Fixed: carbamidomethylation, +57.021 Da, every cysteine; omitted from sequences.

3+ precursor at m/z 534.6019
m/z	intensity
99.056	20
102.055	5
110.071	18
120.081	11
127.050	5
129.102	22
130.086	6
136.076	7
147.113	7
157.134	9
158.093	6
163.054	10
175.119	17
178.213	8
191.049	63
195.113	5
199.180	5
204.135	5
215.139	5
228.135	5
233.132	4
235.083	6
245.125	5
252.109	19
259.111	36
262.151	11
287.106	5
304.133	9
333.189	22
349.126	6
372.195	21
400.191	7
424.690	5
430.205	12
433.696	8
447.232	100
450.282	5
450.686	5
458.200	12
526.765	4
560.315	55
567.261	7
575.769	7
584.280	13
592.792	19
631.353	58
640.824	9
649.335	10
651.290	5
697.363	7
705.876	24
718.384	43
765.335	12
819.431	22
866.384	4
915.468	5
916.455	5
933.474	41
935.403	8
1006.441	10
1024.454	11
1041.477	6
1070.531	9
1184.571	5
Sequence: [Acetyl]-M[Oxidation]IINHNTSAINASR with an M+2 precursor - 0.99
Theoretical neutral mass: 1598.7835 Da; Explained intensity: 58%; Cleavages seen: 13 of 13
Ion assignments: 175.119 y1+ | 262.151 y2+ | 333.189 y3+ | 447.232 y4+ | 560.315 y5+ | 631.353 y6+ | 718.384 y7+ | 819.431 y8+ | 933.474 y9+ | 1070.531 y10+ | 1184.571 y11+ | 592.792 y11++ | 649.335 y12++ | 705.876 y13++ | 158.093 y1-NH3+ | 245.125 y2-NH3+ | 430.205 y4-NH3+ | 915.468 y9-H2O+ | 916.455 y9-NH3+ | 526.765 y10-H2O++ | 584.280 y11-NH3++ | 640.824 y12-NH3++ | 697.363 y13-NH3++ | 228.135 internal IN | 252.109 internal NH | 110.071 imm H

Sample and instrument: The sample is from Borreliella burgdorferi.